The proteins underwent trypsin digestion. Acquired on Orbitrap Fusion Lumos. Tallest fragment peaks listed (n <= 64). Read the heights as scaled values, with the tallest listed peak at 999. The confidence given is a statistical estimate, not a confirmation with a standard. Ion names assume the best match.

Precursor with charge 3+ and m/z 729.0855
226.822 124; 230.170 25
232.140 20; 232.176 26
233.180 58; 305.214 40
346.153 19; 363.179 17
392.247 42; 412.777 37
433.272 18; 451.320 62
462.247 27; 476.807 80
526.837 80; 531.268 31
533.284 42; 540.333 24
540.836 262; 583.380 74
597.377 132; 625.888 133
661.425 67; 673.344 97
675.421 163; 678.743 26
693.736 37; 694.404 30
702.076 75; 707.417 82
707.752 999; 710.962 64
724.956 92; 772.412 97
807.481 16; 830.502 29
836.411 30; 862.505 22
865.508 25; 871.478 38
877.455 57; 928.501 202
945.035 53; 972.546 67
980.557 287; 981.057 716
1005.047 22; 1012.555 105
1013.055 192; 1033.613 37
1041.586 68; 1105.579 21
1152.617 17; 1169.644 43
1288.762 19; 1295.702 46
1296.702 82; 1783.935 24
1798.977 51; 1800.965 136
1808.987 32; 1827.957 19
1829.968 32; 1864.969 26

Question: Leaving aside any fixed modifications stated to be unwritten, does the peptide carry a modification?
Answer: Yes. Present: a TMTpro tag on the N-terminus, a TMTpro tag on K2 and oxidation on M10.

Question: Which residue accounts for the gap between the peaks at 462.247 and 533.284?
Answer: It works out to 71.037, which fits alanine (A) (residue mass 71.037).

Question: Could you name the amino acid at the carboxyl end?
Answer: Arginine (R)

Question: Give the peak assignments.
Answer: {"y2 +GR": 232.14, "y3 +M": 363.18, "y4 +V": 462.25, "y5 +A": 533.28, "y8 +VGM(ox)": 836.41, "y11 +IGV": 1105.58, "b1 +(tmtpro)-S": 392.25, "b2(2+) +K(tmtpro)": 412.78, "b3(2+) +Q": 476.81, "b4(2+) +Q": 540.84, "b5(2+) +I": 597.38, "b6(2+) +G": 625.89, "b7(2+) +V": 675.42, "b8(2+) +V": 724.96, "b11(2+) +GM(ox)A": 862.51, "y3-NH3": 346.15, "y7-CH4SO": 673.34, "y8-CH4SO": 772.41, "y9-CH4SO": 871.48, "y10-CH4SO": 928.50, "y11-CH4SO": 1041.59, "y12-CH4SO": 1169.64, "prec-CH4SO(3+)": 707.75, "cleaved tag": 305.21}

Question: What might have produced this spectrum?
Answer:
- (tmtpro)-SK(tmtpro)QQIGVVGM(ox)AVMGR, almost certain, 99%

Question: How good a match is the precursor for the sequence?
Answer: That is an error of -1.0 ppm, since the calculated m/z is 729.0862.